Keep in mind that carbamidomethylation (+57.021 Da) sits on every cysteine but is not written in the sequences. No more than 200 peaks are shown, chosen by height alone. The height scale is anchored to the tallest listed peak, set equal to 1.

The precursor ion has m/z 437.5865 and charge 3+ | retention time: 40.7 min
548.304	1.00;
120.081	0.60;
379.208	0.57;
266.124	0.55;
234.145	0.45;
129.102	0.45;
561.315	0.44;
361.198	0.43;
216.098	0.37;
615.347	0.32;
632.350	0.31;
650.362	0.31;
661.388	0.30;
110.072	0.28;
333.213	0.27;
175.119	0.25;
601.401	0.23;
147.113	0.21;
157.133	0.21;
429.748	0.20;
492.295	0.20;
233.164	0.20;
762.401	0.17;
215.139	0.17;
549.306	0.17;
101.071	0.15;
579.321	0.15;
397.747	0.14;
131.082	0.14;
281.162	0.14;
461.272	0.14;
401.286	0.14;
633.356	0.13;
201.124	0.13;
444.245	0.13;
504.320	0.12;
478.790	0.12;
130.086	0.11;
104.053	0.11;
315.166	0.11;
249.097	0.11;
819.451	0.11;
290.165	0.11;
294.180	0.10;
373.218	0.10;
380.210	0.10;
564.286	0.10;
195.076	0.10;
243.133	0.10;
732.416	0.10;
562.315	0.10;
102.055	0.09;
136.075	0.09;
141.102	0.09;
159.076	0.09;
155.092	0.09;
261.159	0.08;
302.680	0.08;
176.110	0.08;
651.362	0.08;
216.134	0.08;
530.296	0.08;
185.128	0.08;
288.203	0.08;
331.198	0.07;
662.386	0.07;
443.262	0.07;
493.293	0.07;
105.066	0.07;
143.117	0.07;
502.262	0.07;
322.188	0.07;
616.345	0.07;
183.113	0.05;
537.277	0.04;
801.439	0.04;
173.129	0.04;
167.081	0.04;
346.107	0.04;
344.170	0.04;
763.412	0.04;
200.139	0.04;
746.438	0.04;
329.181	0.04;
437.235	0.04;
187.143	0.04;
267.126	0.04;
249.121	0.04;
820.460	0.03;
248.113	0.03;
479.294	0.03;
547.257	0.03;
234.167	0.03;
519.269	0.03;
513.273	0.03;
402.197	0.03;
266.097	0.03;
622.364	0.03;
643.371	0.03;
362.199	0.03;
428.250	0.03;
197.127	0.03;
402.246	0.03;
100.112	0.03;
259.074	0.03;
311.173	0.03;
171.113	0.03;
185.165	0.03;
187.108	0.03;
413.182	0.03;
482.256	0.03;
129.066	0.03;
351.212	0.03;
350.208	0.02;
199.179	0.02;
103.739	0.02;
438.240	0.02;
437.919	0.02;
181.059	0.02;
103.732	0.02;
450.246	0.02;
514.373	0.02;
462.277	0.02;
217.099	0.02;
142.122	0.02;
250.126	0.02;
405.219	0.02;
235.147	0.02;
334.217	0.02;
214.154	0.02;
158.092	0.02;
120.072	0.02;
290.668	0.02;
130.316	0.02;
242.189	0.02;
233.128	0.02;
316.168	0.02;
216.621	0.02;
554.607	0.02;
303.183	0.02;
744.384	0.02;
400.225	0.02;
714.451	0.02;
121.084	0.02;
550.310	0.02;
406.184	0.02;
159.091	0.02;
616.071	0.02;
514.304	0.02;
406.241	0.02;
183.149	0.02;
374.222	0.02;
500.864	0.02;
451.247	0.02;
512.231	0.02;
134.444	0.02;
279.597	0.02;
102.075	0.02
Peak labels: 147.113 -> y1, 234.145 -> y2, 333.213 -> y3, 461.272 -> y4, 548.304 -> y5, 661.388 -> y6, 331.198 -> y6^2, 819.451 -> y8, 266.124 -> b2, 379.208 -> b3, 492.295 -> b4, 579.321 -> b5, 290.165 -> b5^2, 650.362 -> b6, 129.102 -> y1-H2O, 130.086 -> y1-NH3, 216.134 -> y2-H2O, 443.262 -> y4-H2O, 444.245 -> y4-NH3, 530.296 -> y5-H2O, 643.371 -> y6-H2O, 322.188 -> y6-H2O^2, 801.439 -> y8-H2O, 248.113 -> b2-H2O, 249.097 -> b2-NH3, 361.198 -> b3-H2O, 561.315 -> b5-H2O, 281.162 -> b5-H2O^2, 632.350 -> b6-H2O, 373.218 -> b7-H2O^2, 351.212 -> a3, 622.364 -> a6, 131.082 -> SA-CO internal, 157.133 -> AL-CO internal, 159.076 -> SA internal, 173.129 -> LS-CO internal, 183.113 -> LS-H2O internal, 185.128 -> AL internal, 187.108 -> VS internal, 201.124 -> LS internal, 216.098 -> SQ internal, 311.173 -> LSQ-H2O internal, 315.166 -> SQV internal, 329.181 -> LSQ internal, 402.197 -> SQVS internal, 428.250 -> LSQV internal, 101.071 -> Q immonium, 110.072 -> H immonium, 102.075 -> Q immonium 13C, 217.099 -> SQ internal 13C, 235.147 -> y2 13C, 267.126 -> b2 13C, 290.668 -> b5^2 13C, 316.168 -> SQV internal 13C, 334.217 -> y3 13C, 362.199 -> b3-H2O 13C, 380.210 -> b3 13C, 462.277 -> y4 13C, 549.306 -> y5 13C, 550.310 -> y5 13C2, 562.315 -> b5-H2O 13C, 633.356 -> b6-H2O 13C, 651.362 -> b6 13C, 662.386 -> y6 13C, 820.460 -> y8 13C
Sequence: HQILSALSQVSK
Probability: 0.99
Calculated monoisotopic mass: 1309.7354 Da; Mass error: +1.7 ppm; Matched intensity: 62%; Neutral mass: 1309.738 Da; Stretches of unproven order: H1-Q2

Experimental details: The sample was taken from Homo sapiens. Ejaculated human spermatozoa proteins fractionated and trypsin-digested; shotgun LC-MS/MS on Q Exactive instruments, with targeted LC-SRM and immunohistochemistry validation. Sample conditions: material: ejaculated spermatozoa. Proteolytic enzyme: trypsin. Fragmentation technique: HCD.